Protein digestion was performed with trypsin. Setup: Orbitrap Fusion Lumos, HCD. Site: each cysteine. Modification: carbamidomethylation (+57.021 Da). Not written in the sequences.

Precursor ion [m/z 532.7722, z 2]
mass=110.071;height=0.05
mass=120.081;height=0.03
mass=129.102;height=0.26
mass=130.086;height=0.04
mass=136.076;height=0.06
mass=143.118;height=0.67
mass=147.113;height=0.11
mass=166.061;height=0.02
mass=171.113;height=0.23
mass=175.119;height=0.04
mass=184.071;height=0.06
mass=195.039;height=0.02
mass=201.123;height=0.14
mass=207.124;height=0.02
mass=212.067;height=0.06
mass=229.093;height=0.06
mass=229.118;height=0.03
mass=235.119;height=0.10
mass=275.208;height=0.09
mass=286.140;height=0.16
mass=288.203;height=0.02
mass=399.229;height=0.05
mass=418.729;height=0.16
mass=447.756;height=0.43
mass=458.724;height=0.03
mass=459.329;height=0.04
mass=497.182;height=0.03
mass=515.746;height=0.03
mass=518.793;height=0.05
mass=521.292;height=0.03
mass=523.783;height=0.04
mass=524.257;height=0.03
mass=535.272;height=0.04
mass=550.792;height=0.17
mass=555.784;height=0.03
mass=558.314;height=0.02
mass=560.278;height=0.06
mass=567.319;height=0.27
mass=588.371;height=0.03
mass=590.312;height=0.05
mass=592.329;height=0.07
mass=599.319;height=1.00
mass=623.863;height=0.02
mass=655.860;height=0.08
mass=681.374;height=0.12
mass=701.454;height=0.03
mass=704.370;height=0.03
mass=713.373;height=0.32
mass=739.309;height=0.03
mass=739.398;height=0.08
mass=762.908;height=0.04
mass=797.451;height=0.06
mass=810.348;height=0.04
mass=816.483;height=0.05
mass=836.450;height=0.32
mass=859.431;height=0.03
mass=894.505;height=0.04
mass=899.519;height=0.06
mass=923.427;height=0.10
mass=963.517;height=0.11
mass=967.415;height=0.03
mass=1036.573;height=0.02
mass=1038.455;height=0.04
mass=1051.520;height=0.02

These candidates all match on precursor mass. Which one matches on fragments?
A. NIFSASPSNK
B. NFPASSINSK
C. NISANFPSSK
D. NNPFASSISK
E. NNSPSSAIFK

Answer: D

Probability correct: 0.99
Identified fragments: immonium F 120.081, y1-H2O+ 129.102, y1-NH3+ 130.086, y1+ 147.113, b2-NH3+ 212.067, b2+ 229.093, y8++ 418.729, y5+ 521.292, parent-NH3++ 524.257, y6+ 592.329, y7+ 739.398, y8+ 836.450
Probable co-eluting peptide: AVDIPHM(+15.99)DIEALKK (3+, m/z 532.62): b2+ 171.113, y2+ 275.208, b3+ 286.140, y4+ 459.329, y5+ 588.371, y6+ 701.454, y7+ 816.483, y8+ 963.517